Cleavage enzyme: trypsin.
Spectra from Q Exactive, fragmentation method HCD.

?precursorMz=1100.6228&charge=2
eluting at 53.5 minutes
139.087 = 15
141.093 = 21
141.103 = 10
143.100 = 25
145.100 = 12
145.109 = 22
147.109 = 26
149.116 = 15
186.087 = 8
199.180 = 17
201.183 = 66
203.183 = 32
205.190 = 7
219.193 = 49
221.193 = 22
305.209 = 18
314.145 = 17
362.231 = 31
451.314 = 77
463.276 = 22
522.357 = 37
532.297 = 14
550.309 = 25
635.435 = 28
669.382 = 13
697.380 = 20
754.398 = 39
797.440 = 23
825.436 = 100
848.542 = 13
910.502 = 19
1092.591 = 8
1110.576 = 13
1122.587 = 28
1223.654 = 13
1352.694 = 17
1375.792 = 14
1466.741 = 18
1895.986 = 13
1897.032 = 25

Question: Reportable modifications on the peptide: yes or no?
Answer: The answer is yes: an iTRAQ 8-plex tag on the N-terminus and an iTRAQ 8-plex tag on K16.

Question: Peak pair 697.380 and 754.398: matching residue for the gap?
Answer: A gap of 57.018 fits glycine (G), residue mass 57.021.

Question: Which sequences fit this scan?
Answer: [iTRAQ8plex]-GTSFGAPSTLENVLAK[iTRAQ8plex]
Chance of being right: 99%
Not ruled out: none found

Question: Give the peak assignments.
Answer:
825.436	b6
451.314	y1
754.398	b5
522.357	y2
362.231	b1
635.435	y3
550.309	b3
797.440	a6
463.276	b2
697.380	b4
1466.741	b12
305.209	whole tag
1352.694	b11
532.297	b3-H2O
1375.792	y10
848.542	y5
1110.576	b9
1223.654	b10
669.382	a4

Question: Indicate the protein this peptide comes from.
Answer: glutamate-1-semialdehyde 2,1-aminomutase (PCOR1329_LOCUS13405, A0ABN9QQ86, Prorocentrum cordatum), residues 176 to 191.

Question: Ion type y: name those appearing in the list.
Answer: y1, y2, y3, y5 and y10.